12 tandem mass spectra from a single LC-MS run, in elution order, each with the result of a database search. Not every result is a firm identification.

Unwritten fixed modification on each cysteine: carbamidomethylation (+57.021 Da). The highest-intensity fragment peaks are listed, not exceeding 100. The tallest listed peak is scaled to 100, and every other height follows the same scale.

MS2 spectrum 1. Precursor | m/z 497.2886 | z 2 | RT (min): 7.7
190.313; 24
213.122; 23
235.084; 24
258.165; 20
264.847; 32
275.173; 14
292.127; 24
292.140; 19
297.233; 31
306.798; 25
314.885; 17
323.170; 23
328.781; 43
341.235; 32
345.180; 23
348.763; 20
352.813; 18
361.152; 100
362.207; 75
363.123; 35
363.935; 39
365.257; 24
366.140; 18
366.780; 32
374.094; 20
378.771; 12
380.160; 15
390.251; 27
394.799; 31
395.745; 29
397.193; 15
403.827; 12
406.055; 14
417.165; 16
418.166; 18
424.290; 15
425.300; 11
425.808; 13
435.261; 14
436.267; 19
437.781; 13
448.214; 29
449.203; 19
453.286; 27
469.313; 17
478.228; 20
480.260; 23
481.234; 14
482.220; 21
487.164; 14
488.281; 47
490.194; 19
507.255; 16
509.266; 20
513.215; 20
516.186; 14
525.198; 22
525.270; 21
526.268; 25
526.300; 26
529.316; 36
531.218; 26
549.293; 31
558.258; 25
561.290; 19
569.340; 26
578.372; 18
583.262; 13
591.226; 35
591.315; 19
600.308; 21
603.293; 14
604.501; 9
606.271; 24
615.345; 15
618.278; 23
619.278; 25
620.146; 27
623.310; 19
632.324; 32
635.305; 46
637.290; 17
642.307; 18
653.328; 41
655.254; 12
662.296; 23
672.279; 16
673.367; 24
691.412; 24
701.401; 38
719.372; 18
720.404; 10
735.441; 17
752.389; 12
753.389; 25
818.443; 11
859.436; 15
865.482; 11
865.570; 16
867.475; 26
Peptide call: KLVQYSQK, confident, 99%
Calculated mass: 992.5655 Da
Residues whose order the peaks leave open: L2-V3, Q7-K8
Fragment assignments:
- y2, 275.173
- y3-NH3, 345.180
- y3, 362.207
- b4, 469.313
- y4-H2O, 507.255
- y4, 525.270
- y5, 653.328
- b6-H2O, 701.401
- y7, 865.482

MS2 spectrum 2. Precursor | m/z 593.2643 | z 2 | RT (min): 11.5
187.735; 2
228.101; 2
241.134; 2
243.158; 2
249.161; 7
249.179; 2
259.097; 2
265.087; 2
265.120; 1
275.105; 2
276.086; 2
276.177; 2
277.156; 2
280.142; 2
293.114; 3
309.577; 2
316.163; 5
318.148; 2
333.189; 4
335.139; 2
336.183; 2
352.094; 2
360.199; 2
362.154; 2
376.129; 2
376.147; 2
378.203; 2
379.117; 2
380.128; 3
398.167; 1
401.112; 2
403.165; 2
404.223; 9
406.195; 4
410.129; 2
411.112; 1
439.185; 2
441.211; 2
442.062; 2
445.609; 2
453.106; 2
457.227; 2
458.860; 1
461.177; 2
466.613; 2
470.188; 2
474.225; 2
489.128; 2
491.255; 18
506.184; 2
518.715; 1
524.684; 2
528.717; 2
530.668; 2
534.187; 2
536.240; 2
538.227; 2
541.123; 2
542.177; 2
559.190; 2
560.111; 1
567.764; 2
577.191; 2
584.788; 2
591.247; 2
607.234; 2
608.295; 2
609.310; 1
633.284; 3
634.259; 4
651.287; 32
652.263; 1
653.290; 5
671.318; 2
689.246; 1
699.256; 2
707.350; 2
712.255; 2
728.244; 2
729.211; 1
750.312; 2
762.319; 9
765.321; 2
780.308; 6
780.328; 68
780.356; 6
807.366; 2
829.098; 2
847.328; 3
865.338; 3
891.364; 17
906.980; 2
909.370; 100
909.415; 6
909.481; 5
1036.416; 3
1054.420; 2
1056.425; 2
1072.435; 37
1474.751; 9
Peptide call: LYEECSAGTR, confident, 99%
Calculated mass: 1184.5132 Da
Residues whose order the peaks leave open: G8-R10
Fragment assignments:
- a2, 249.161
- b2, 277.156
- YE internal, 293.114
- y3-NH3, 316.163
- y3, 333.189
- CSAG internal, 376.129
- a3, 378.203
- y4, 404.223
- b3, 406.195
- y5-NH3, 474.225
- y5, 491.255
- y6-NH3, 634.259
- y6, 651.287
- y7-H2O, 762.319
- y7, 780.328
- y8-H2O, 891.364
- y8, 909.370
- y9-H2O, 1054.420
- y9, 1072.435

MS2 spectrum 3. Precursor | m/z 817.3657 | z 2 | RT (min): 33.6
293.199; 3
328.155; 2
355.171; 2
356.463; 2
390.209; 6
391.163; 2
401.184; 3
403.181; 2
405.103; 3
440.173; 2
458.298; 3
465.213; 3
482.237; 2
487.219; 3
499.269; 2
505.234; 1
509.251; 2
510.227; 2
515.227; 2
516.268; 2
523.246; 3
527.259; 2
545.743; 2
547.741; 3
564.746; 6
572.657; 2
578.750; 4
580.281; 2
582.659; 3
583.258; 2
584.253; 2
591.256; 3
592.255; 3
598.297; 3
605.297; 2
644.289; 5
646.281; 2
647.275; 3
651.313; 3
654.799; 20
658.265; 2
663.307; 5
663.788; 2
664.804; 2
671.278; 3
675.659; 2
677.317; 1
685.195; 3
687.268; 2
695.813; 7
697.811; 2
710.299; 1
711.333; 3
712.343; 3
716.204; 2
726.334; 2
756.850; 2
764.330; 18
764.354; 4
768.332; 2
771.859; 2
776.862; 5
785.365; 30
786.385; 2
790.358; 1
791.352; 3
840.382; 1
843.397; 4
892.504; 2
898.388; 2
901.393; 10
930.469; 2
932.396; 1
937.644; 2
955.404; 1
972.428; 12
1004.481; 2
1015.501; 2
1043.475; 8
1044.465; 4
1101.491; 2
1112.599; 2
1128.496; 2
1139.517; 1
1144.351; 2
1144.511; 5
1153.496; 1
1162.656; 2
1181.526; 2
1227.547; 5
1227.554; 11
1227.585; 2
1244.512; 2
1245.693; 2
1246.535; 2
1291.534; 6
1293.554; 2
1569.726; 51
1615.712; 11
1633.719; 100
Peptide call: GWVM(ox)TAAHCVDSQR, confident, 99%
Calculated mass: 1632.7137 Da
Residues whose order the peaks leave open: G1-W2, C9-V10, S12-R14
Fragment assignments:
- y3, 390.209
- y4-H2O, 487.219
- y4, 505.234
- b5-CH4SO, 527.259
- b5, 591.256
- b6-CH4SO, 598.297
- b6-H2O, 644.289
- y11^2, 646.281
- y12^2, 695.813
- y6, 764.330
- parent-CH4SO^2, 785.365
- y7, 901.393
- y8-NH3, 955.404
- y8, 972.428
- y9, 1043.475
- y10, 1144.511
- y11-CH4SO, 1227.547
- b11, 1244.512
- y11, 1291.534
- parent, 1633.719

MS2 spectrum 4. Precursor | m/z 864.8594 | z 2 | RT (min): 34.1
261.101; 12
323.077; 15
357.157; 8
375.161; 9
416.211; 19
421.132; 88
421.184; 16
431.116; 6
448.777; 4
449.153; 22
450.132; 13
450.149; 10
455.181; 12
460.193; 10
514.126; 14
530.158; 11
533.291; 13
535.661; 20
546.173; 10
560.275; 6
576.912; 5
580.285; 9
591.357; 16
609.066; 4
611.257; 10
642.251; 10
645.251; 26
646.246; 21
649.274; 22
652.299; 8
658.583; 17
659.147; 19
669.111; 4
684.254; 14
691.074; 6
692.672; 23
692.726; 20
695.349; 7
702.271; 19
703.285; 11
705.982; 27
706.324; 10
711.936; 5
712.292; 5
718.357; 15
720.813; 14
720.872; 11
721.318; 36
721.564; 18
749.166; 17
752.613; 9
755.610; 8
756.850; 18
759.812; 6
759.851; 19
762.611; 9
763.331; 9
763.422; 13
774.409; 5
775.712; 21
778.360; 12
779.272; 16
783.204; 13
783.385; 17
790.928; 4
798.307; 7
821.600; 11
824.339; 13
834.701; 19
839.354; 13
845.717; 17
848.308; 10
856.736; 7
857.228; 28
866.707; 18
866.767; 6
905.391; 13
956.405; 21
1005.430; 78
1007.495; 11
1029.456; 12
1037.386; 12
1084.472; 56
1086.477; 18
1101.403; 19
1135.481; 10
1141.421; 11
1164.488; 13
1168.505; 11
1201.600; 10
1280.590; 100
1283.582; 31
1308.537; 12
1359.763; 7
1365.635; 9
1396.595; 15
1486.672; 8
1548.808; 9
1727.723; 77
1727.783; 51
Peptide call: CGACPVGYTGDGINCK, confident, 99%
Calculated mass: 1727.7066 Da
Residues whose order the peaks leave open: C1-A3, Y8-T9, D11-I13, N14-K16
Fragment assignments:
- a3, 261.101
- y3, 421.184
- b4-H2O, 431.116
- b5, 546.173
- b6, 645.251
- b7-H2O, 684.254
- b7, 702.271
- y6, 706.324
- y13-NH3^2, 712.292
- y13^2, 720.813
- y7, 763.331
- y10, 1084.472
- y12, 1280.590
- b13, 1308.537

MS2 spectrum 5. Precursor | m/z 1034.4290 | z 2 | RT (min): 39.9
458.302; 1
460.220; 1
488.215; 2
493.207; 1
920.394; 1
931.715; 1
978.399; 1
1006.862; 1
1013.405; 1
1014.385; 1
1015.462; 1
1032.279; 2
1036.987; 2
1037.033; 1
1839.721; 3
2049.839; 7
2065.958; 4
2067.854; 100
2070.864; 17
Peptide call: IDCVLYNHVCDGEADCK, tentative, 45% or IDCVIYNHVCDGEADCK, tentative, 45%
These differ only by I and L, which have the same mass.
Fragment assignments (top candidate):
- a4, 460.220
- b4, 488.215
- y4, 493.207
- b8, 1015.462
- y15, 1839.721
- parent, 2067.854

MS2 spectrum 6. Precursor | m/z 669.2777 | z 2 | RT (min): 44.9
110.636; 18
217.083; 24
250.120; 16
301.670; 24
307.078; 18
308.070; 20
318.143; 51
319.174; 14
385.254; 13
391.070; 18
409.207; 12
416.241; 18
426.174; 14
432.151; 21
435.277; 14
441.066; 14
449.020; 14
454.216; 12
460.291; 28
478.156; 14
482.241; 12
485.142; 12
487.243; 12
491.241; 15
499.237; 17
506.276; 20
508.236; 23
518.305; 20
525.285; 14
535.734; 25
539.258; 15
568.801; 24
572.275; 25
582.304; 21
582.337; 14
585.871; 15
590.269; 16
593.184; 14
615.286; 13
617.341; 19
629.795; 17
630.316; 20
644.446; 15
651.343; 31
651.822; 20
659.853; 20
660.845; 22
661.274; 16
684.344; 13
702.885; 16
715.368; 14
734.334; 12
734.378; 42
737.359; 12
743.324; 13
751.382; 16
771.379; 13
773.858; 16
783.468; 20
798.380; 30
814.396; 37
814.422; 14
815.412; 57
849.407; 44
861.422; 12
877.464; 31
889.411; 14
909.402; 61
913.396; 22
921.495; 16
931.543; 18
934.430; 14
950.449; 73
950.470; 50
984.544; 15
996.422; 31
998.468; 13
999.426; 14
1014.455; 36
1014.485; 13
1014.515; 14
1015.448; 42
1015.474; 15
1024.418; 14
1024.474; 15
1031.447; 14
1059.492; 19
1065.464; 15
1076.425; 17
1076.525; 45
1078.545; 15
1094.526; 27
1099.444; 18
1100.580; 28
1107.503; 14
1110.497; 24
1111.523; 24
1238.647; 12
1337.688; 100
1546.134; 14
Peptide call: YCTDTDM(ox)LFR, fairly confident, 90%
Calculated mass: 1336.5428 Da
Residues whose order the peaks leave open: Y1-C2, T5-D6, L8-R10
Fragment assignments:
- y3, 435.277
- y4-CH4SO, 518.305
- y4, 582.304
- y6-CH4SO, 734.378
- y6, 798.380
- y7-CH4SO, 849.407
- y7, 913.396
- y8-CH4SO, 950.449
- y8, 1014.455
- b9-CH4SO, 1099.444

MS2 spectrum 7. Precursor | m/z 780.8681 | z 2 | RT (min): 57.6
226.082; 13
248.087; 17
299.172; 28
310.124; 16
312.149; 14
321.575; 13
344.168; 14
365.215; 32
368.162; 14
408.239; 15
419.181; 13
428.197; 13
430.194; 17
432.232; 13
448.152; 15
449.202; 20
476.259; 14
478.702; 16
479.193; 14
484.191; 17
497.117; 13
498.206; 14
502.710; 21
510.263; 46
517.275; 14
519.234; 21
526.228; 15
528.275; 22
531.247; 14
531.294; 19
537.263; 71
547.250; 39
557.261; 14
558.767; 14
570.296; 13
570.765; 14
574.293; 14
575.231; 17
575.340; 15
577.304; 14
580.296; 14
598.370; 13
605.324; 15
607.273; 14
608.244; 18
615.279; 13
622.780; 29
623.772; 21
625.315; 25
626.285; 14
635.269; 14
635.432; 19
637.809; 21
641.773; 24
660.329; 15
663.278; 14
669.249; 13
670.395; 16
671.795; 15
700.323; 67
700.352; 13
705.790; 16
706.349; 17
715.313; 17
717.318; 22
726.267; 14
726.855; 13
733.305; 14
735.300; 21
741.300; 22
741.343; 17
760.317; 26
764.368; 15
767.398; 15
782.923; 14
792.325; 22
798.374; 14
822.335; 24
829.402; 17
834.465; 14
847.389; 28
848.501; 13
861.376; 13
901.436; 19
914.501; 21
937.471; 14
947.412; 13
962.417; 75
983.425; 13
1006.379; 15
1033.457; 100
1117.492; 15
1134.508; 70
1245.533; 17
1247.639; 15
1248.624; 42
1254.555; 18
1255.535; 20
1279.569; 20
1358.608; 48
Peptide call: LANQTADFYGDAFK, confident, 99%
Calculated mass: 1559.7256 Da
Residues whose order the peaks leave open: L1-N3, G10-D11, A12-K14
Fragment assignments:
- b3, 299.172
- y3, 365.215
- b5-H2O, 510.263
- b5, 528.275
- y5, 537.263
- y11-H2O^2, 622.780
- y6, 700.323
- y13-H2O^2, 715.313
- y7, 847.389
- y8, 962.417
- y9, 1033.457
- y10-NH3, 1117.492
- y10, 1134.508
- y11-NH3, 1245.533
- y12-H2O, 1358.608

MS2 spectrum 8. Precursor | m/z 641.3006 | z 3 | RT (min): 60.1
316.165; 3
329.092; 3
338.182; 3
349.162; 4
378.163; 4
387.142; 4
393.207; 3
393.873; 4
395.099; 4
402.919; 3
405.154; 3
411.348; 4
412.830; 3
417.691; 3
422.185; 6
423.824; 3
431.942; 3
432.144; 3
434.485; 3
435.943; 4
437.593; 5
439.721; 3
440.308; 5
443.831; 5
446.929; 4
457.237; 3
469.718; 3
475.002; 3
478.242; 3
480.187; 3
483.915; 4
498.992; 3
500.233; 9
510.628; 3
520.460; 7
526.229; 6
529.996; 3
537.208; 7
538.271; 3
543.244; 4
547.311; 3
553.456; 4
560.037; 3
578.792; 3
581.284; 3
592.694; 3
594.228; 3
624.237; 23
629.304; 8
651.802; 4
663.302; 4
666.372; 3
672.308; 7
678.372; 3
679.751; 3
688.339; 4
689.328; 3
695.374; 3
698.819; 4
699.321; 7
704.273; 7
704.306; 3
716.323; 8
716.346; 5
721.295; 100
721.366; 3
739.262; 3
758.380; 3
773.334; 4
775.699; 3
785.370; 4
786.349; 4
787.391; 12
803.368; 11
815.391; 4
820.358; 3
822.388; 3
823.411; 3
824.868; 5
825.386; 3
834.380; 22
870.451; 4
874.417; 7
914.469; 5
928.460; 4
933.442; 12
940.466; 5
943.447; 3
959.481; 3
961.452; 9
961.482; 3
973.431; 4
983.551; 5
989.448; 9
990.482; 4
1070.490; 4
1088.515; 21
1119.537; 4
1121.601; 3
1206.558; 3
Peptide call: SSVSFAHSWVLPSDSCR, confident, 99%
Calculated mass: 1920.8788 Da
Residues whose order the peaks leave open: S4-A6, S15-R17
Fragment assignments:
- y3-NH3, 405.154
- y7^2, 417.691
- y3, 422.185
- y4, 537.208
- y5, 624.237
- y11-H2O^2, 663.302
- y11^2, 672.308
- a7, 688.339
- y12-H2O^2, 698.819
- y12-NH3^2, 699.321
- y6-NH3, 704.273
- b7, 716.346
- y6, 721.295
- b8-H2O, 785.370
- b8, 803.368
- y14^2, 824.868
- y7, 834.380
- y15^2, 874.417
- y8, 933.442
- parent^2, 961.452
- b9, 989.448
- b10-H2O, 1070.490
- b10, 1088.515
- y9, 1119.537
- y10, 1206.558

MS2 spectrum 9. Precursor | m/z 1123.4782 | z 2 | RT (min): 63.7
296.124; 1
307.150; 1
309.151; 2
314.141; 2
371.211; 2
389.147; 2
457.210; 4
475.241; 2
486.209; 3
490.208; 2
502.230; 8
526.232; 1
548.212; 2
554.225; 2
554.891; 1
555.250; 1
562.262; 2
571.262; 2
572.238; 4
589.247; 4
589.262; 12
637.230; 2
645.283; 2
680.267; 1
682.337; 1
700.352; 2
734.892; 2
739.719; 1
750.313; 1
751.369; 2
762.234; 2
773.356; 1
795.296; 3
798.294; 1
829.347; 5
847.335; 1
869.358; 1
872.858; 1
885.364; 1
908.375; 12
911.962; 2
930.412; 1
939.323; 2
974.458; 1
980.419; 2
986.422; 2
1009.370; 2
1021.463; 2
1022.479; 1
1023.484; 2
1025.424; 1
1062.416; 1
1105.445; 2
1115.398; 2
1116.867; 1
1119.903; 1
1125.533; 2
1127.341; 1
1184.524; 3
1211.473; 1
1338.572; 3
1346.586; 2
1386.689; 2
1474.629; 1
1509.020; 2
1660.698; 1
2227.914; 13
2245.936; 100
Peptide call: QEMLSPSECYILDNGSDCK, confident, 99%
Calculated mass: 2244.9337 Da
Residues whose order the peaks leave open: Q1-M3, P6-S7, E8-C9, N14-K19
Fragment assignments:
- b3, 389.147
- b4, 502.230
- y5-H2O, 548.212
- b5-H2O, 571.262
- b5-NH3, 572.238
- b5, 589.262
- PSECY internal, 637.230
- y6, 680.267
- PSECYI internal, 750.313
- b7, 773.356
- y7, 795.296
- y14^2, 829.347
- y15^2, 872.858
- b8-NH3, 885.364
- y8, 908.375
- y17-NH3^2, 986.422
- y9, 1021.463
- b9, 1062.416
- y10, 1184.524
- b11, 1338.572
- parent, 2245.936

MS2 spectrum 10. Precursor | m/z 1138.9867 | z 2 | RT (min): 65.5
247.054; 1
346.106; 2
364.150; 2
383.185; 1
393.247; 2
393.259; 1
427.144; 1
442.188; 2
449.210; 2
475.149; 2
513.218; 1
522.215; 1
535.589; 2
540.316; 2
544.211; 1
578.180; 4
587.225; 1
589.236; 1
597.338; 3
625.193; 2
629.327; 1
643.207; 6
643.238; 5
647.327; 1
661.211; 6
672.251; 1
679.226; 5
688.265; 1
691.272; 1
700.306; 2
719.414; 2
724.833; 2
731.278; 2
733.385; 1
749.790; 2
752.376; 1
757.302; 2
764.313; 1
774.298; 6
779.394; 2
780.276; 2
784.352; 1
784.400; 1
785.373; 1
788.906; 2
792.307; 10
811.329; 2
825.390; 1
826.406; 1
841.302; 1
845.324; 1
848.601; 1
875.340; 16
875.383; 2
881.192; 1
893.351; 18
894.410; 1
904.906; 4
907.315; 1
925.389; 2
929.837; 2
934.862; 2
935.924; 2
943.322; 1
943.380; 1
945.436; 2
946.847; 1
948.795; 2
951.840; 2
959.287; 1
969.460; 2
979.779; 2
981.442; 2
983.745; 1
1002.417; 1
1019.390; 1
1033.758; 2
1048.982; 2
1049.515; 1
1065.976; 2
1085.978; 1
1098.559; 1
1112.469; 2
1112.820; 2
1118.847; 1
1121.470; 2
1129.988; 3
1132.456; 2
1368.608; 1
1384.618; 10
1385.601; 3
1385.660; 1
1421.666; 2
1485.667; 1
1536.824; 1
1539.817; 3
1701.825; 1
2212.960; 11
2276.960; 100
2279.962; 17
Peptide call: EGEESM(ox)LTPDTQCGEGFFVK, fairly confident, 90%
Calculated mass: 2275.9613 Da
Residues whose order the peaks leave open: E1-E3, E4-M6, P9-E15, F18-K20
Fragment assignments:
- y3, 393.247
- b4-H2O, 427.144
- y4, 540.316
- y5, 597.338
- b6-H2O, 661.211
- b6, 679.226
- a7, 764.313
- b7-H2O, 774.298
- b7, 792.307
- b8-H2O, 875.340
- b8, 893.351
- y17^2, 981.442
- parent-H2O^2, 1129.988
- y12, 1384.618
- y13, 1485.667
- parent, 2276.960

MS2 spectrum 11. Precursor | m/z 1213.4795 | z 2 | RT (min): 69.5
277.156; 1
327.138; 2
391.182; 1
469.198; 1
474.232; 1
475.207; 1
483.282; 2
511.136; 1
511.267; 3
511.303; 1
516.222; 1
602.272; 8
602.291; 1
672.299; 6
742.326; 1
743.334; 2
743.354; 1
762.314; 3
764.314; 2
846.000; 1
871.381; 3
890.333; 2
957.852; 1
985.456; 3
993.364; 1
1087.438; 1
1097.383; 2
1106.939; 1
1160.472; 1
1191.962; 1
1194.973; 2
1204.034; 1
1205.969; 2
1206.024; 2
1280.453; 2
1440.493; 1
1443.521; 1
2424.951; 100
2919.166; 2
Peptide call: WGVGICAELCSNDSDCPNDEK, fairly confident, 90%
Calculated mass: 2424.9621 Da
Residues whose order the peaks leave open: W1-L9, S11-D15, P17-N18, D19-K21
Fragment assignments:
- y3, 391.182
- y5, 602.272
- y6, 762.314
- y11, 1280.453
- y12, 1440.493

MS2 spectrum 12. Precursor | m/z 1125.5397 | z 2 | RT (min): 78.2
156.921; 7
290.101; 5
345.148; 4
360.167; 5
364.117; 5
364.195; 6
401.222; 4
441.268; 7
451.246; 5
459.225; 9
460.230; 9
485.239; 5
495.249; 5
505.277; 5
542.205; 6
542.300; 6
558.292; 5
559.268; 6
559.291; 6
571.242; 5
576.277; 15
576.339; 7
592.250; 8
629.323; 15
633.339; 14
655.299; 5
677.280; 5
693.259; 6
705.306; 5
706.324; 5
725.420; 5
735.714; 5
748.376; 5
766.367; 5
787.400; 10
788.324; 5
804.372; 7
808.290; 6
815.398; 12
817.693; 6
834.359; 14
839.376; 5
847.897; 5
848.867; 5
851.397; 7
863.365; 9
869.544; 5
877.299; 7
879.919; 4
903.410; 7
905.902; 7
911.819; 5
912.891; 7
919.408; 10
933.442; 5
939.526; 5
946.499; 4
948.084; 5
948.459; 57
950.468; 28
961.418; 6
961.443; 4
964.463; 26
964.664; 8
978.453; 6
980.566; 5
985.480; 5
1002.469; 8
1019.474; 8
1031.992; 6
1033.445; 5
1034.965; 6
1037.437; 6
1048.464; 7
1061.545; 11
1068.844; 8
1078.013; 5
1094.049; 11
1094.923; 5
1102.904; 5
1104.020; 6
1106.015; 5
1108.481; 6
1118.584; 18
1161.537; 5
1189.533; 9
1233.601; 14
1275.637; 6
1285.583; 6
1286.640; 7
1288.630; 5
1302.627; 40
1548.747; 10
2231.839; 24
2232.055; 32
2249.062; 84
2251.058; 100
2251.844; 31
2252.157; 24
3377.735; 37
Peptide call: VEIVDM(ox)TDVNGIPSMQNPFK, confident, 99%
Calculated mass: 2249.0708 Da
Residues whose order the peaks leave open: V1-V4, M6-T7, V9-N10, S14-M15, N17-K20
Fragment assignments:
- b4, 441.268
- y4, 505.277
- y5, 633.339
- b7, 804.372
- y15-NH3^2, 839.376
- y15^2, 847.897
- y7, 851.397
- b8, 919.408
- y8, 948.459
- y18-H2O^2, 1002.469
- y9, 1061.545
- y10, 1118.584
- b11, 1189.533
- b12-NH3, 1285.583
- b12, 1302.627

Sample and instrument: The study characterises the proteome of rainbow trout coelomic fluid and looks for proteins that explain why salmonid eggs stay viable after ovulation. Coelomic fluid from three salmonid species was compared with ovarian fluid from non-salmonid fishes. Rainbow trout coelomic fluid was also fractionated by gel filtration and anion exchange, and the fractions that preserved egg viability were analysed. The proteins were cleaved with trypsin. Instrument for these spectra: timsTOF Pro.